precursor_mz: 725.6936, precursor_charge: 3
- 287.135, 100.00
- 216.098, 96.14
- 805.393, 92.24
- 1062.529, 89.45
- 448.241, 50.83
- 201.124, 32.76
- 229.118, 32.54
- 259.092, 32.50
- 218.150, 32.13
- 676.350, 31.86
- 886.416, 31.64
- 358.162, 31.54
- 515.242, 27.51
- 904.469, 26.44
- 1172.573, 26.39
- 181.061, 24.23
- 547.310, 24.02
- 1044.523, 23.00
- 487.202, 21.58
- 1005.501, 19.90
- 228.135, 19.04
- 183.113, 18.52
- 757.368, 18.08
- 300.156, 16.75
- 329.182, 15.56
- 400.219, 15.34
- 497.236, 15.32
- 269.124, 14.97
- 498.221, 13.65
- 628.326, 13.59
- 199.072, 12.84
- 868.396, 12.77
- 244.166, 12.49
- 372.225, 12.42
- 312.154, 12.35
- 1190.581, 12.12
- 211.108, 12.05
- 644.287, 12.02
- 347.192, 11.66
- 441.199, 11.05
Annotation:
mz,ion
199.072,b2-NH3+
201.124,y2-NH3+
216.098,b2+
218.150,y2+
228.135,VQ internal
229.118,ID internal
259.092,EE internal
269.124,b3-H2O+
287.135,b3+
300.156,AID internal
329.182,y3-H2O+
347.192,y3+
358.162,DLE internal
372.225,a4+
400.219,b4+
448.241,y4+
487.202,DLEE internal
497.236,b5-H2O+
498.221,b5-NH3+
515.242,b5+
547.310,y5+
628.326,b6+
676.350,y6+
757.368,b7+
805.393,y7+
868.396,b8-H2O+
886.416,b8+
904.469,y8+
1005.501,y9+
1044.523,y19++
1062.529,y10+
1172.573,y11-H2O+
1190.581,y11+
Proposed peptide: SQAIDLEEVQGTVEEVTEAK - 99%
Mods: none
Formula: C91H151N23O38
Calculated mass: 2174.0590 Da
Precursor mass error: -0.0 ppm
Matched intensity: 91%
Cleavages seen: 18 of 19
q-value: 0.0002
Neutral mass: 2174.059 Da
Order not fixed by the main ion series: A19-K20

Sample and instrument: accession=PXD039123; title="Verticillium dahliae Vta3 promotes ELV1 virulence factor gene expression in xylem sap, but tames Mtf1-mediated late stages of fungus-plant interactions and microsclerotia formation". The sample was sourced from Verticillium dahliae JR2. Experimental condition: strain: JR2; material: mycelium; medium: potato dextrose medium; time: 5 days growth; extract: GFP-Trap pull-down eluate. The protein sample was treated with trypsin for digestion. Note that the instrument was Q Exactive HF. Multiply charged fragments may be listed at their singly charged m/z, since the data were charge-deconvoluted.